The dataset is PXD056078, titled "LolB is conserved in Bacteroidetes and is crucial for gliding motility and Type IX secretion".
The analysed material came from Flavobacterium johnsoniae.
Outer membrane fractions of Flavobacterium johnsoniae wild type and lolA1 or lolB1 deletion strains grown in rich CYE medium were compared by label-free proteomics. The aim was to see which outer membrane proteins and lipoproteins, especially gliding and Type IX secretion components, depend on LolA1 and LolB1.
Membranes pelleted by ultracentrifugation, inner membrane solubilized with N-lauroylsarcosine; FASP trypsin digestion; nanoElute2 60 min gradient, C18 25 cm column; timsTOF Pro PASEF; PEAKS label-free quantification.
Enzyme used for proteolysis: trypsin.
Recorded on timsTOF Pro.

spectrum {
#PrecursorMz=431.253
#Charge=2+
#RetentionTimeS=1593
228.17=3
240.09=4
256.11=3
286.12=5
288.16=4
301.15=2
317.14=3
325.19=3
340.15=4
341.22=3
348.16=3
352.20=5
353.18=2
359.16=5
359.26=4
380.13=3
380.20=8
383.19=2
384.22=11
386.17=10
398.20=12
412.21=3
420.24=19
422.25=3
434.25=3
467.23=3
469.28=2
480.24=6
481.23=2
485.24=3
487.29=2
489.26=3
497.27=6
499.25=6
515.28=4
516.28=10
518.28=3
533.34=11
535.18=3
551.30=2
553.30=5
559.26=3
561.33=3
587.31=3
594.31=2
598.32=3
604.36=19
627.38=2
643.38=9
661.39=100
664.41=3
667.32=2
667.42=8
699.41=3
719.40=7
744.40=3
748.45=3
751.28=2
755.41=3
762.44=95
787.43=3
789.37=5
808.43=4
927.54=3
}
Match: VTGAISSVK (99%)
Elemental formula: C37H68N10O13
Share of listed intensity explained: 54%
Backbone bonds with an ion: 5 of 8
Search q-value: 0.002
Neutral mass: 860.491 Da
Labelled peaks:
m/z 288.16: internal ISS
m/z 420.24: y4
m/z 422.25: parent-H2O 2+
m/z 533.34: y5
m/z 598.32: b7-H2O
m/z 604.36: y6
m/z 643.38: y7-H2O
m/z 661.39: y7
m/z 762.44: y8